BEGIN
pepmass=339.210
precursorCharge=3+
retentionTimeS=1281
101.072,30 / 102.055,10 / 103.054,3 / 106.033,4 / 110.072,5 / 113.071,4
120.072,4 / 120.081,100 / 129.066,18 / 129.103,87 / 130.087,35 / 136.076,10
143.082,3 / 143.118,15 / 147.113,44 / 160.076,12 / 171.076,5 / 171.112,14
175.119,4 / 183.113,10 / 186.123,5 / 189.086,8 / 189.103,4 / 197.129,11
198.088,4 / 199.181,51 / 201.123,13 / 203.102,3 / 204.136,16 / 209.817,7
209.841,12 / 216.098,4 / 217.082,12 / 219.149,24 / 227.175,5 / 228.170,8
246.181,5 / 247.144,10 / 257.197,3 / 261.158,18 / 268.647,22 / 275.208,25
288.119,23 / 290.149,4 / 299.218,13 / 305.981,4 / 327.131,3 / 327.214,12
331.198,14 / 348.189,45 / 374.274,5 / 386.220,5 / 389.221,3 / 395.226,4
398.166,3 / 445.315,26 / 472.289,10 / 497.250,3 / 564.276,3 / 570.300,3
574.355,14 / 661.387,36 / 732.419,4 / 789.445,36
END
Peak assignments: 147.113 y1, 275.208 y2, 374.274 y3, 445.315 y4, 574.355 y5, 661.387 y6, 331.198 y6^2+, 732.419 y7, 789.445 y8, 395.226 y8^2+, 227.175 b2, 129.103 y1-H2O, 130.087 y1-NH3, 257.197 y2-H2O, 386.220 y8-H2O^2+, 199.181 a2, 198.088 internal GAS-H2O, 216.098 internal GAS, 288.119 internal ASE, 102.055 imm. E
Assignment: IIGASEAVKK
Probability correct: 0.99
Competing matches: n/a
Modified residues: none; Intensity explained: 45%; Bonds covered: 8 of 9; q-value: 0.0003; From protein: DNA mismatch repair ATPase MutS (CD630_34080, Q180Q6); Position in protein: 521-530; Taxon: Clostridioides difficile; Order not shown by the fragments: none

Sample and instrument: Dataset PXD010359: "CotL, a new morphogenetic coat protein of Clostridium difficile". The sample under study is from Clostridioides difficile 630. Spore protein pellets in 8 M urea/100 mM NH4HCO3, sonicated, reduced (TCEP), alkylated (iodoacetamide), digested with Lys-C then trypsin, C18 desalted; nLC-1000 coupled to Q Exactive HF, DDA. Conditions of this sample: strain: 630; material: spores; extract: total spore proteins, urea 8 M. The proteins underwent trypsin digestion. Data were collected with HCD fragmentation on Q Exactive HF.